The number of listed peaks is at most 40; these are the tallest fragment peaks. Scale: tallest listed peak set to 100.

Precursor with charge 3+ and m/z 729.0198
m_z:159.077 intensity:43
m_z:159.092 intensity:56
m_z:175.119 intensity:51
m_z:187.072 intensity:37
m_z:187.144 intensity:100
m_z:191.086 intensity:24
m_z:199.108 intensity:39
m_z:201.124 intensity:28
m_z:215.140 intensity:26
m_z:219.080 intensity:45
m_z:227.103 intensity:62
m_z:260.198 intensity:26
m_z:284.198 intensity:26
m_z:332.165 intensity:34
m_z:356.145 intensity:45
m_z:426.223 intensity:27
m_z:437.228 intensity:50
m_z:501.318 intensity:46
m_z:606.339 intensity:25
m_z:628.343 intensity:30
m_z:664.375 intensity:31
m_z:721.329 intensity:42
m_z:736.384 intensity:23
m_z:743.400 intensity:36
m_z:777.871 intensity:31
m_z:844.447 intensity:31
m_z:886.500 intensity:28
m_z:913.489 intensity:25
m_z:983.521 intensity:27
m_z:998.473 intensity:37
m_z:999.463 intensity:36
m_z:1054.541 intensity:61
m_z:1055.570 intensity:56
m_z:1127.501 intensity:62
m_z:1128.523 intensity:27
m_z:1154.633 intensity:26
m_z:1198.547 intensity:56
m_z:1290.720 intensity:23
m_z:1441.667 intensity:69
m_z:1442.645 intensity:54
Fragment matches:
y1 +R: 175.12
y3 +HN: 426.22
y8: 998.47
y9 +E: 1127.50
y10 +A: 1198.55
y12 +GW: 1441.67
y12^2: 721.33
y13^2 +I: 777.87
b2 +DA: 187.07
a2: 159.08
internal IIG: 284.20
internal ISM: 332.17
imm. W: 159.09
Interpretation: DAISMIIGWAETNEEVHNR (fairly confident)
Elemental formula: C93H145N27O32S
Calculated monoisotopic mass: 2184.0270 Da
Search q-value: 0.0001
Precursor neutral mass: 2184.038 Da
Order taken from the database: D1-A2, I3-I6, G8-W9, T12-V16, H17-N18

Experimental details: Digested with trypsin. The method of fragmentation was HCD.